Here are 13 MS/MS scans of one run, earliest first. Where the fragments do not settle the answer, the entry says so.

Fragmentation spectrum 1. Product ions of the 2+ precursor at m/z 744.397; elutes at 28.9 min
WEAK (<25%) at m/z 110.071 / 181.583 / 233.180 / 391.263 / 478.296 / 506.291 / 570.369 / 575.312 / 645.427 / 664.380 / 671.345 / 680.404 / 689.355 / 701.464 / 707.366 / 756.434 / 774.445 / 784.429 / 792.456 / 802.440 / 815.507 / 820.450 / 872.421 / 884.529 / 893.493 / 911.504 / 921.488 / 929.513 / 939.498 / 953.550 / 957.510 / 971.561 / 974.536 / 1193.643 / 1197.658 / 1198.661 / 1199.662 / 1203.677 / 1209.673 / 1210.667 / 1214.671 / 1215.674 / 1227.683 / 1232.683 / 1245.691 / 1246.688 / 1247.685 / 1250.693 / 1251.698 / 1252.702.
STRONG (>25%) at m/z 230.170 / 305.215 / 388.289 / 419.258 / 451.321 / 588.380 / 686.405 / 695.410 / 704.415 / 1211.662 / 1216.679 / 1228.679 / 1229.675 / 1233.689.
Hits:
  (tmtpro)-NSS(ph)NIHK(tmtpro) - secure, 99%
PTMs: a TMTpro tag on the N-terminus, phosphorylation on S3 and a TMTpro tag on K7
Neutral mass: 1486.779 Da
Fragment assignments: 110.071 imm H, 305.215 whole tag, 391.263 a1, 419.258 b1, 451.321 y1, 478.296 a2, 506.291 b2, 570.369 y2-H2O, 575.312 b3-H3PO4, 588.380 y2, 689.355 b4-H3PO4, 695.410 parent-H3PO4++, 701.464 y3, 802.440 b5-H3PO4, 815.507 y4, 884.529 y5-H3PO4, 939.498 b6-H3PO4, 971.561 y6-H3PO4

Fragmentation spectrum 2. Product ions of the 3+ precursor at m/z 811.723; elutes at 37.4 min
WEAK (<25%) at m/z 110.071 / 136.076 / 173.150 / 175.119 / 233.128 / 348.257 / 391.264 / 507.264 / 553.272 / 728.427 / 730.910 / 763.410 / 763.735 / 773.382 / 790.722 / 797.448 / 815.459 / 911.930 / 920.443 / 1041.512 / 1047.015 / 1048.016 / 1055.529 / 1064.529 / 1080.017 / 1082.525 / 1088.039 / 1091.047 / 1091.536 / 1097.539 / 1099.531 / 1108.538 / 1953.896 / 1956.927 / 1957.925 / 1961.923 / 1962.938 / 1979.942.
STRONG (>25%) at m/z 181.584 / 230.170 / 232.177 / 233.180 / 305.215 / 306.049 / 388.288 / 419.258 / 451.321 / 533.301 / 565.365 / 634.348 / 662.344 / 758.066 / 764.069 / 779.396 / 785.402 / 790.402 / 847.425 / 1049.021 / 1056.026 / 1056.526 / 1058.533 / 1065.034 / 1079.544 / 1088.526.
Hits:
  (tmtpro)-NNEQGPYM(ox)QRS(ph)YNK(tmtpro) - favoured, 70%
  (tmtpro)-NNEQGPY(ph)M(ox)QRSYNK(tmtpro) - outside chance, 25%
These differ only in where the modification sits.
Neutral mass: 2432.147 Da
Fragment assignments under the best match: 136.076 imm Y, 305.215 whole tag, 391.264 a1, 419.258 b1, 451.321 y1, 533.301 b2, 565.365 y2, 634.348 a3, 662.344 b3, 728.427 y3, 773.382 b4-NH3, 790.402 b4, 797.448 y4-H3PO4, 847.425 b5

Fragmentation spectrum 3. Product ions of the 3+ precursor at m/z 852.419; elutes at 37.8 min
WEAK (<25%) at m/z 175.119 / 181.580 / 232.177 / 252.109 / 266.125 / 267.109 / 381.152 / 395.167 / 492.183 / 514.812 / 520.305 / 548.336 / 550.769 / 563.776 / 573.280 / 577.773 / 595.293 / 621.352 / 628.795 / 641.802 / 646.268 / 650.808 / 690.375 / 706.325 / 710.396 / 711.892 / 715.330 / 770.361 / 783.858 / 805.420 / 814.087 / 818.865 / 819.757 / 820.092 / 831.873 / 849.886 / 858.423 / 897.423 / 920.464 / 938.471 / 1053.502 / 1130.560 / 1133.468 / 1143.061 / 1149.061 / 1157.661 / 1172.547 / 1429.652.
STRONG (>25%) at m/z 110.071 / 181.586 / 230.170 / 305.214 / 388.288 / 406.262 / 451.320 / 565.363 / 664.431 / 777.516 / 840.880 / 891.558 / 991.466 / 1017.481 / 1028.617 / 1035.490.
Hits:
  (tmtpro)-TNTS(ph)TEDHQEHNLVNK(tmtpro) - favoured, 75%
  (tmtpro)-TNTST(ph)EDHQEHNLVNK(tmtpro) - outside chance, 20%
These differ only in where the modification sits.
Neutral mass: 2554.235 Da
Fragment assignments under the best match: 110.071 imm H, 252.109 internal-HN, 266.125 internal-HQ, 267.109 internal-EH, 305.214 whole tag, 381.152 internal-DHQ, 395.167 internal-HQE, 406.262 b1, 451.320 y1, 514.812 y6++, 520.305 b2, 548.336 y2-NH3, 565.363 y2, 621.352 b3, 650.808 b9-H3PO4++, 664.431 y3, 690.375 b4-H3PO4, 711.892 y9++, 715.330 b10-H3PO4++, 777.516 y4, 783.858 b11-H3PO4++, 819.757 parent-H3PO4+++, 820.092 parent-H3PO4+++ iso1, 840.880 b12-H3PO4++, 891.558 y5, 897.423 b13-H3PO4++, 920.464 b6-H3PO4, 1028.617 y6, 1035.490 b7-H3PO4, 1133.468 b7, 1157.661 y7, 1172.547 b8-H3PO4, 1429.652 b10-H3PO4

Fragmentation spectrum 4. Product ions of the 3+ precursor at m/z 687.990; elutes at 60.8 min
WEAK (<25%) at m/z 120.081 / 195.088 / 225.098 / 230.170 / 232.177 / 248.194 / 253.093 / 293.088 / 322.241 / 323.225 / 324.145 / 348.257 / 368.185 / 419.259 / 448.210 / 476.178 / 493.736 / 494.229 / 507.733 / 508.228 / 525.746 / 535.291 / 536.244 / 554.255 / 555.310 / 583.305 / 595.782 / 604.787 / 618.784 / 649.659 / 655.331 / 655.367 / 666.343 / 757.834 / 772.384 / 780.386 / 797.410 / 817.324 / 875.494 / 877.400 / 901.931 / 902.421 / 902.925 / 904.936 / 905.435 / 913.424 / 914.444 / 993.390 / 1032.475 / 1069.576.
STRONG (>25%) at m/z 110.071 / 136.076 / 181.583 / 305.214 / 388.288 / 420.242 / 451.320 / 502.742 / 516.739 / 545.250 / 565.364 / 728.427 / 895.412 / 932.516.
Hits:
  (tmtpro)-DYT(ph)NDHGFYNK(tmtpro) - secure, 99%
PTMs: a TMTpro tag on the N-terminus, phosphorylation on T3 and a TMTpro tag on K11
Neutral mass: 2060.948 Da
Fragment assignments: 110.071 imm H, 120.081 imm F, 136.076 imm Y, 195.088 internal-HG, 225.098 internal-DH-CO, 253.093 internal-DH, 305.214 whole tag, 420.242 b1, 451.320 y1, 516.739 b6-H3PO4++, 535.291 y6++, 545.250 b7-H3PO4++, 555.310 a2, 565.364 y2, 583.305 b2, 618.784 b8-H3PO4++, 655.331 parent-H3PO4+++, 666.343 b3-H3PO4, 728.427 y3, 780.386 b4-H3PO4, 875.494 y4, 895.412 b5-H3PO4, 932.516 y5, 993.390 b5, 1032.475 b6-H3PO4, 1069.576 y6

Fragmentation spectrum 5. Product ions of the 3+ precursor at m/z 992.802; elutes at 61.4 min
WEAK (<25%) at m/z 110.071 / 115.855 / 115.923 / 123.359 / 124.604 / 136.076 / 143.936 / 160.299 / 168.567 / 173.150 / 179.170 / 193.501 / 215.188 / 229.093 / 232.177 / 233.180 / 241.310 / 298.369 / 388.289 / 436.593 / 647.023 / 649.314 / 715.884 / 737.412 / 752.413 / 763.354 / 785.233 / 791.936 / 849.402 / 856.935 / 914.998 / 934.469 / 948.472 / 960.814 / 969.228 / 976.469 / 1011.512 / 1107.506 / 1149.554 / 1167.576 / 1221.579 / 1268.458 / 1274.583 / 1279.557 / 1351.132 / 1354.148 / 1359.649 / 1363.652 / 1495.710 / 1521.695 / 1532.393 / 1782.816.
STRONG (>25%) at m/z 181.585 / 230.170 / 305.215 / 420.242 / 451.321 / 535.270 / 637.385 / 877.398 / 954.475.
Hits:
  (tmtpro)-DDNNNVMGDK(tmtpro)SS(ph)C(cam)VDGEK(tmtpro) - favoured, 65%
  (tmtpro)-DDNNNVMGDK(tmtpro)S(ph)SC(cam)VDGEK(tmtpro) - outside chance, 30%
These differ only in where the modification sits.
Neutral mass: 2975.384 Da
Fragment assignments under the best match: 229.093 internal-NN, 305.215 whole tag, 420.242 b1, 451.321 y1, 535.270 b2, 637.385 y3, 649.314 b3, 752.413 y4, 763.354 b4, 849.402 a5, 877.398 b5, 934.469 b12-H3PO4++, 948.472 a6, 976.469 b6, 1011.512 y6, 1107.506 b7, 1167.576 y8-H3PO4, 1221.579 y16++, 1279.557 b9

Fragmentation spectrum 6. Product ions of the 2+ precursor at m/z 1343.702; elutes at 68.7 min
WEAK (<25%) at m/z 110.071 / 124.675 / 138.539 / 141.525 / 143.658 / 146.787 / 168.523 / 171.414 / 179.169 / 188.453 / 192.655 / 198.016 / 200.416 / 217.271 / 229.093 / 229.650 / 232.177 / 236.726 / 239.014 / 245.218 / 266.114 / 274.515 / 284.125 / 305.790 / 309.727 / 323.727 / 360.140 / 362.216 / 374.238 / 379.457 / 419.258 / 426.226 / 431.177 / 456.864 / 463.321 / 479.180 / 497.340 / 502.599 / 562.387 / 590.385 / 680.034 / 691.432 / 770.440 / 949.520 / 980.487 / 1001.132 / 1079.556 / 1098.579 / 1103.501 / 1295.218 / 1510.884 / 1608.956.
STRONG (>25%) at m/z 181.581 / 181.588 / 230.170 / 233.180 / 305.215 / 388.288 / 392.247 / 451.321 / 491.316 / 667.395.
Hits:
  (tmtpro)-SVVTEEQK(tmtpro)VES(ph)DSEK(tmtpro) - secure, 99%
PTMs: a TMTpro tag on the N-terminus, a TMTpro tag on K8, phosphorylation on S11 and a TMTpro tag on K15
Neutral mass: 2685.389 Da
Fragment assignments: 305.215 whole tag, 360.140 internal-TEE, 392.247 b1, 451.321 y1, 463.321 a2, 491.316 b2, 562.387 a3, 590.385 b3, 667.395 y3, 691.432 b4, 949.520 b6, 980.487 y6-H3PO4, 1079.556 y7-H3PO4, 1608.956 b9

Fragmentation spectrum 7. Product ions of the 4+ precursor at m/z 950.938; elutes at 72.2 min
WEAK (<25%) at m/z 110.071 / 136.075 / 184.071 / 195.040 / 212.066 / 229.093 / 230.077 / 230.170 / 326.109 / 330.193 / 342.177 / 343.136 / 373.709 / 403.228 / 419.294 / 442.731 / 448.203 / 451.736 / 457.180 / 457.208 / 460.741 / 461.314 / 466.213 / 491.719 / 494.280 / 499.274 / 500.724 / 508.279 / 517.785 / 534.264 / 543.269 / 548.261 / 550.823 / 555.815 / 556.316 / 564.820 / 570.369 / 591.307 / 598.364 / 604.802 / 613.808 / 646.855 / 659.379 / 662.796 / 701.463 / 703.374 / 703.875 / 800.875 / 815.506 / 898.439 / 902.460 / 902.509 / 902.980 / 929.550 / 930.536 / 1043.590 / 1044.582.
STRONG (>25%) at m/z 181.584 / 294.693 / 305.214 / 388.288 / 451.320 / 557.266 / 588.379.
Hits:
  (tmtpro)-RES(ph)SS(ph)SLLYNNNNNNNMNNINNNIHK(tmtpro) - uncertain, 60%
  (tmtpro)-RES(ph)SSS(ph)LLYNNNNNNNMNNINNNIHK(tmtpro) - outside chance, 30%
These differ only in where the modification sits.
Neutral mass: 3799.723 Da
Fragment assignments under the best match: 110.071 imm H, 136.075 imm Y, 229.093 internal-NN, 294.693 y2++, 305.214 whole tag, 330.193 b3-H3PO4++, 342.177 internal-NNI, 343.136 internal-NNN, 373.709 b4-H3PO4++, 451.320 y1, 457.180 internal-NNNN, 457.208 b5-H3PO4++, 461.314 b1, 500.724 b6-H3PO4++, 557.266 b7-H3PO4++, 570.369 y2-H2O, 588.379 y2, 613.808 b8-H3PO4++, 659.379 b3-H3PO4, 662.796 b8++, 701.463 y3, 815.506 y4, 929.550 y5, 1043.590 y6

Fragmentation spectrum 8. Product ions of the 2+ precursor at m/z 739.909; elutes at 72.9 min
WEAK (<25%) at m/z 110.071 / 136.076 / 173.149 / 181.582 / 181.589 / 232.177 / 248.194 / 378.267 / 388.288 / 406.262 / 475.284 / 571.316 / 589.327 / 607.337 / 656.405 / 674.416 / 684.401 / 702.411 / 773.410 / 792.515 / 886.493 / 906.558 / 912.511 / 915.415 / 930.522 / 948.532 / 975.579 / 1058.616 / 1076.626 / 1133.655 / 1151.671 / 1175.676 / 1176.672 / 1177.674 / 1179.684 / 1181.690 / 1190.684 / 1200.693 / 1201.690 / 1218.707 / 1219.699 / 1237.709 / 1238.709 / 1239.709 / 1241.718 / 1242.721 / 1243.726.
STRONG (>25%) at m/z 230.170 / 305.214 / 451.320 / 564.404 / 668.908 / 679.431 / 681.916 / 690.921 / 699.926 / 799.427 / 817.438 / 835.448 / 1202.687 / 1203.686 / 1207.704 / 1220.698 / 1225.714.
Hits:
  (tmtpro)-TS(ph)NLDIK(tmtpro) - secure, 99%
PTMs: a TMTpro tag on the N-terminus, phosphorylation on S2 and a TMTpro tag on K7
Neutral mass: 1477.803 Da
Fragment assignments: 305.214 whole tag, 378.267 a1, 406.262 b1, 451.320 y1, 475.284 b2-H3PO4, 564.404 y2, 589.327 b3-H3PO4, 679.431 y3, 690.921 parent-H3PO4++, 702.411 b4-H3PO4, 792.515 y4, 817.438 b5-H3PO4, 906.558 y5, 915.415 b5, 930.522 b6-H3PO4, 975.579 y6-H3PO4

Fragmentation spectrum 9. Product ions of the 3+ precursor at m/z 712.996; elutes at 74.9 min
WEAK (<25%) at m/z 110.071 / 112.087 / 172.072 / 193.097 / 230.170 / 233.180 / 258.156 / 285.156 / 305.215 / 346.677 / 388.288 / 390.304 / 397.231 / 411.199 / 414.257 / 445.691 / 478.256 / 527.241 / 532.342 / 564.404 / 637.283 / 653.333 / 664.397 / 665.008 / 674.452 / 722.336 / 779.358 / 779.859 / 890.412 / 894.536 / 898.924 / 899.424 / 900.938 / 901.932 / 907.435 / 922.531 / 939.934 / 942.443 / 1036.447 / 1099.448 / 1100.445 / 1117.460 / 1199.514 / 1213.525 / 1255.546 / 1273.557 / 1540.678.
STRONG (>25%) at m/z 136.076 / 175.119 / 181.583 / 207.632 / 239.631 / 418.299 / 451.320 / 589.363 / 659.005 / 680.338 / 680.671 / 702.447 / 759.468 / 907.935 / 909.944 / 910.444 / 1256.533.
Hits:
  (tmtpro)-INGIGYYS(ph)EYDM(ox)RR - favoured, 75%
  (tmtpro)-INGIGYYSEY(ph)DM(ox)RR - outside chance, 15%
  (tmtpro)-INGIGYY(ph)SEYDM(ox)RR - outside chance, 10%
These differ only in where the modification sits.
Neutral mass: 2135.966 Da
Fragment assignments under the best match: 112.087 imm R-NH3, 136.076 imm Y, 175.119 y1, 207.632 y3-CH4SO++, 239.631 y3++, 285.156 internal-NGI, 305.215 whole tag, 390.304 a1, 414.257 y3-CH4SO, 418.299 b1, 478.256 y3, 532.342 b2, 589.363 b3, 674.452 a4, 680.338 parent-H3PO4+++, 680.671 parent-H3PO4+++ iso1, 702.447 b4, 759.468 b5, 894.536 a6, 922.531 b6

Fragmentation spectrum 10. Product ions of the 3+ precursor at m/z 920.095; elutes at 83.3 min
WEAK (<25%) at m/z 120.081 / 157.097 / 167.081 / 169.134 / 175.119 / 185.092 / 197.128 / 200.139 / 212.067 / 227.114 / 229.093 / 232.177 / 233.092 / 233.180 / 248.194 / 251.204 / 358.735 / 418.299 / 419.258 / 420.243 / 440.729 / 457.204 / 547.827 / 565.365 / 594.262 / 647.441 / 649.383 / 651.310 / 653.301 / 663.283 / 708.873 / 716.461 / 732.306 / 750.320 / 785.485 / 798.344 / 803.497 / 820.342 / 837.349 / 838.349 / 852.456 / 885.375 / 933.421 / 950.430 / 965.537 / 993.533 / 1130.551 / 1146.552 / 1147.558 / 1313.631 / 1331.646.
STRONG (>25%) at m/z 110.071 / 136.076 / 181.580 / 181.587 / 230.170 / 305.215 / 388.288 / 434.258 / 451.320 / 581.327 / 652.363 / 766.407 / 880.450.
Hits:
  (tmtpro)-EFANNIYSSPSPVLSSS(ph)HTEHA - favoured, 75%
  (tmtpro)-EFANNIYSSPSPVLSS(ph)SHTEHA - outside chance, 15%
These differ only in where the modification sits.
Neutral mass: 2757.263 Da
Fragment assignments under the best match: 110.071 imm H, 120.081 imm F, 136.076 imm Y, 157.097 internal-SP-CO, 167.081 internal-SP-H2O, 169.134 internal-PV-CO, 185.092 internal-SP, 197.128 internal-PV, 227.114 y2, 229.093 internal-NN, 305.215 whole tag, 434.258 b1, 457.204 y4, 581.327 b2, 594.262 y5, 652.363 b3, 663.283 y6-H3PO4, 750.320 y7-H3PO4, 766.407 b4, 837.349 y8-H3PO4, 852.456 a5, 880.450 b5, 950.430 y9-H3PO4, 965.537 a6, 993.533 b6, 1146.552 y11-H3PO4, 1313.631 b9-NH3

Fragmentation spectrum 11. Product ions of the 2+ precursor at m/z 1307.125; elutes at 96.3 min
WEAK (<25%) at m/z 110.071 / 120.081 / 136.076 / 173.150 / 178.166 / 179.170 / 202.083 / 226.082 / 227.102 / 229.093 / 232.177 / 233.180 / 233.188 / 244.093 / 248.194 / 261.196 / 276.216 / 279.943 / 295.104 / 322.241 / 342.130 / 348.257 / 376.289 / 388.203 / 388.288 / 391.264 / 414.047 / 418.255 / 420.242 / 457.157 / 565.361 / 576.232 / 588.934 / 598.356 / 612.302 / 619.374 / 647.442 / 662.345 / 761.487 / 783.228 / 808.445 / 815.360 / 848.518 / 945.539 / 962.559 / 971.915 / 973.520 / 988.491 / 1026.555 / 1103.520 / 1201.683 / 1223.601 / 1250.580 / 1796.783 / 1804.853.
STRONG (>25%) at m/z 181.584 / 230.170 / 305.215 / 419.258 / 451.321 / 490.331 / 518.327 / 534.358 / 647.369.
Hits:
  (tmtpro)-NVEPEDDFGS(ph)LNSNIM(ox)K(tmtpro) - probable, 90%
  (tmtpro)-NVEPEDDFGSLNS(ph)NIM(ox)K(tmtpro) - outside chance, 5%
These differ only in where the modification sits.
PTMs: a TMTpro tag on the N-terminus, phosphorylation on S10, oxidation on M16 and a TMTpro tag on K17
Neutral mass: 2612.235 Da
Fragment assignments under the best match: 120.081 imm F, 202.083 internal-NS, 227.102 internal-EP, 305.215 whole tag, 342.130 internal-PED, 391.264 a1, 419.258 b1, 451.321 y1, 457.157 internal-PEDD, 490.331 a2, 518.327 b2, 534.358 y2-CH4SO, 598.356 y2, 619.374 a3, 647.369 b3, 647.442 y3-CH4SO, 761.487 y4-CH4SO, 848.518 y5-CH4SO, 962.559 y6-CH4SO, 988.491 b6, 1026.555 y6, 1103.520 b7, 1250.580 b8

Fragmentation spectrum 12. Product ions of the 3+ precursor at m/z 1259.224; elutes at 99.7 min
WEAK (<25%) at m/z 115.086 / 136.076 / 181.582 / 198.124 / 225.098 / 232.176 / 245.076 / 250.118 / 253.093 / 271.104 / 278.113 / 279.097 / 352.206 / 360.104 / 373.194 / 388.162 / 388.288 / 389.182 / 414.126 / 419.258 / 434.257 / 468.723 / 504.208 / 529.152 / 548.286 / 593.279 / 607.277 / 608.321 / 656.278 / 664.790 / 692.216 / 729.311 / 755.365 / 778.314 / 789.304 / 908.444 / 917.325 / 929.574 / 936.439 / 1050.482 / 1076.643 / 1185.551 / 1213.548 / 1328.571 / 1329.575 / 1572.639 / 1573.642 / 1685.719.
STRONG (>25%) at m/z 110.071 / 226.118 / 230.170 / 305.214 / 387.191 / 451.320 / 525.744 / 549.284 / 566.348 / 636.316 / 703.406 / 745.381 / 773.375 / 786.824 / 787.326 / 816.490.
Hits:
  (tmtpro)-EDSHYNYDEDLPQYDS(ph)NDDFLIHDK(tmtpro) - secure, 98%
PTMs: a TMTpro tag on the N-terminus, phosphorylation on S16 and a TMTpro tag on K25
Neutral mass: 3774.650 Da
Fragment assignments: 110.071 imm H, 136.076 imm Y, 198.124 internal-PQ-CO, 225.098 internal-SH, 226.118 internal-PQ, 245.076 internal-DE, 250.118 internal-YN-CO, 253.093 internal-HD, 278.113 internal-YN, 279.097 internal-YD, 305.214 whole tag, 352.206 y3++, 360.104 internal-DED, 387.191 b4++, 388.162 internal-SHY, 389.182 internal-PQY, 434.257 b1, 451.320 y1, 468.723 b5++, 504.208 internal-PQYD, 525.744 b6++, 549.284 b2, 566.348 y2, 607.277 b7++, 608.321 a3, 636.316 b3, 656.278 b8-NH3++, 664.790 b8++, 703.406 y3, 729.311 b9++, 745.381 y10-H3PO4++, 755.365 b4-H2O, 773.375 b4, 778.314 b10-NH3++, 786.824 b10++, 787.326 b10++ iso1, 816.490 y4, 908.444 a5, 929.574 y5, 936.439 b5, 1050.482 b6, 1076.643 y6, 1185.551 a7, 1213.548 b7, 1328.571 b8, 1329.575 b8 iso1, 1572.639 b10, 1573.642 b10 iso1, 1685.719 b11

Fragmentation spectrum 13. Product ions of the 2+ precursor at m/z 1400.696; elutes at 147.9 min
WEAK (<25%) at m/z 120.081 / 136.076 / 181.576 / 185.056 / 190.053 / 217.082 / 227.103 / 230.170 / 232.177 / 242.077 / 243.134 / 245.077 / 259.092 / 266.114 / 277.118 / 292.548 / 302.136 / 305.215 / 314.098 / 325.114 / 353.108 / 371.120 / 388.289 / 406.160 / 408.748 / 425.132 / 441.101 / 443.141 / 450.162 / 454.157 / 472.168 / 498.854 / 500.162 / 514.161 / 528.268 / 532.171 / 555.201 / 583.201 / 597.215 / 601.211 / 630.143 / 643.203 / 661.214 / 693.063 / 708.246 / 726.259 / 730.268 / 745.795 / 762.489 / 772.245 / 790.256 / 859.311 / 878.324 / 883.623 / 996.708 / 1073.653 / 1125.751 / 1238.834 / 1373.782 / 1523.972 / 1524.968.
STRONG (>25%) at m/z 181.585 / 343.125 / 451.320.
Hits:
  (ac)-M(ox)TGS(ph)DEEFEIGDILEIK(tmtpro)K(tmtpro) - uncertain, 55%
  (ac)-M(ox)T(ph)GSDEEFEIGDILEIK(tmtpro)K(tmtpro) - uncertain, 40%
These differ only in where the modification sits.
Neutral mass: 2799.377 Da
Fragment assignments under the best match: 120.081 imm F, 190.053 b1, 227.103 b2-CH4SO, 305.215 whole tag, 406.160 internal-EEF, 441.101 internal-TGS(ph)D, 451.320 y1, 532.171 b5-H3PO4, 630.143 b5, 661.214 b6-H3PO4, 790.256 b7-H3PO4, 883.623 y2, 996.708 y3, 1125.751 y4, 1238.834 y5, 1523.972 y8, 1524.968 y8 iso1

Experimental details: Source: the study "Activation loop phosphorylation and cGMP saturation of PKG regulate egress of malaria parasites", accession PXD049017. The sample originates from Plasmodium falciparum 3D7. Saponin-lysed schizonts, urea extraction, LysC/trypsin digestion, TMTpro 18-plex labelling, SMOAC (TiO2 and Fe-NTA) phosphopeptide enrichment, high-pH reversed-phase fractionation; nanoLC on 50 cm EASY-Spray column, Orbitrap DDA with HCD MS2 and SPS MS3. Sample conditions: strain: 3D7; material: schizonts; treatment: compound 2 for 2 h then washout for 15 min; extract: phosphopeptides (SMOAC TiO2 and Fe-NTA), high pH reversed-phase fraction; tmt mix: PKG-GFP control, pkg T695A and pkg T695E lines (rapamycin treated), 3 biological x 2 technical replicates; fraction: 4. The proteins underwent trypsin digestion. Fragmentation was carried out by HCD, with Orbitrap Eclipse as the instrument.